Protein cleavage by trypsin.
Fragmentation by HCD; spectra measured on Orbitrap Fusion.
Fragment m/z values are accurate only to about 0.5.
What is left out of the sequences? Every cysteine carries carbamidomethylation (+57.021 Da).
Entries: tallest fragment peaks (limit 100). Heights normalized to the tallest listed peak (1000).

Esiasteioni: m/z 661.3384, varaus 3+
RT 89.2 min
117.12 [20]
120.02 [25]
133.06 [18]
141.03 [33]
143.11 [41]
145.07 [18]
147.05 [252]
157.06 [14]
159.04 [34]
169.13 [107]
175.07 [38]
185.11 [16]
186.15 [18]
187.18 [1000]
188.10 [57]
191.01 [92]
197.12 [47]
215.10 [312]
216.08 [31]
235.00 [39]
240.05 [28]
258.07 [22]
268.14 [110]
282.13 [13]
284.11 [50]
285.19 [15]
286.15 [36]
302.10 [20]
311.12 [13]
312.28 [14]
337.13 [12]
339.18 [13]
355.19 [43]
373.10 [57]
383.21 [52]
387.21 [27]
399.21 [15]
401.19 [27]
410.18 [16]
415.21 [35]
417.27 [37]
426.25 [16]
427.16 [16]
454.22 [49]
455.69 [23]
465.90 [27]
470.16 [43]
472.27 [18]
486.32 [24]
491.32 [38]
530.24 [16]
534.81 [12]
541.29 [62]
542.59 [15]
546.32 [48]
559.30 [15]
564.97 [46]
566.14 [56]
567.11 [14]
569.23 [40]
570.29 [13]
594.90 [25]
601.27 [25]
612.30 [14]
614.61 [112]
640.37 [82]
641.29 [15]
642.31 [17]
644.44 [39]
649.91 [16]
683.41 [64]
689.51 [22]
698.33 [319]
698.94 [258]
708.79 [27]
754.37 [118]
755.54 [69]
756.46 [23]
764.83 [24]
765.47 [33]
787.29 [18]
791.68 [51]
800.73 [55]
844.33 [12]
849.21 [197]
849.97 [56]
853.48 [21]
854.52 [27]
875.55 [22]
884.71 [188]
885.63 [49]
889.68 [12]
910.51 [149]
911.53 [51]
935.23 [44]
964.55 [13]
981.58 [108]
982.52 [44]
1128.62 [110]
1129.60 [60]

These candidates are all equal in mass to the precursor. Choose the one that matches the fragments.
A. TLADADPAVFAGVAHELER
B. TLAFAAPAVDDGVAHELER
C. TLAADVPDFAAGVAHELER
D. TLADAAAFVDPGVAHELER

Answer: A, TLADADPAVFAGVAHELER.

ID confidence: 0.99
Peak labels: [(175.07, "y1"), (417.27, "y3"), (546.32, "y4"), (683.41, "y5"), (754.37, "y6"), (853.48, "y7"), (910.51, "y8"), (981.58, "y9"), (491.32, "y9²⁺"), (1128.62, "y10"), (564.97, "y10²⁺"), (614.61, "y11²⁺"), (698.33, "y13²⁺"), (791.68, "y15²⁺"), (849.21, "y16²⁺"), (884.71, "y17²⁺"), (215.10, "b2"), (401.19, "b4"), (854.52, "b9"), (197.12, "b2-H2O"), (268.14, "b3-H2O"), (383.21, "b4-H2O"), (454.22, "b5-H2O"), (187.18, "a2"), (120.02, "Imm-F"), (911.53, "y8 isotope"), (982.52, "y9 isotope")]